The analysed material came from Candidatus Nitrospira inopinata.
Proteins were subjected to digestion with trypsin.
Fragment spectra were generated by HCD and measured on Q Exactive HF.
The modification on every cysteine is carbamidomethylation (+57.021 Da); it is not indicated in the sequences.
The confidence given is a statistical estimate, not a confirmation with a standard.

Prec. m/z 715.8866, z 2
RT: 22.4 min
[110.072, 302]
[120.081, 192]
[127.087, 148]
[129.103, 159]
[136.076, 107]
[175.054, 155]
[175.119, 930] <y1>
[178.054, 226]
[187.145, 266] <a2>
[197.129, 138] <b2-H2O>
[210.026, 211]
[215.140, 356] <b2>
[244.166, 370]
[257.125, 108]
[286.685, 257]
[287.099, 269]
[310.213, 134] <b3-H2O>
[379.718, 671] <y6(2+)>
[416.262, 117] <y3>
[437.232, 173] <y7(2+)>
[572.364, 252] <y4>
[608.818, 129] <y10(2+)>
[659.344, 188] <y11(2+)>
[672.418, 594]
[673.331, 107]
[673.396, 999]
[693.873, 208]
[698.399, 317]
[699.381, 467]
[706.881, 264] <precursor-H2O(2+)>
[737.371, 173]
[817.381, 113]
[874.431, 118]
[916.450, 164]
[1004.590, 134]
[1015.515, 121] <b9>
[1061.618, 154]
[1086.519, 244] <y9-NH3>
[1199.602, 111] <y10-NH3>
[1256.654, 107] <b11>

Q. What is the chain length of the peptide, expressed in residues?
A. Its length is 12 residues.

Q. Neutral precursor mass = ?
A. Applying (m/z − 1.00728) × 2 yields 1429.759 Da.

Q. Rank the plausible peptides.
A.
- ITITEDADRQLR - 99%

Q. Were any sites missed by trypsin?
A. After R9; 1 in total.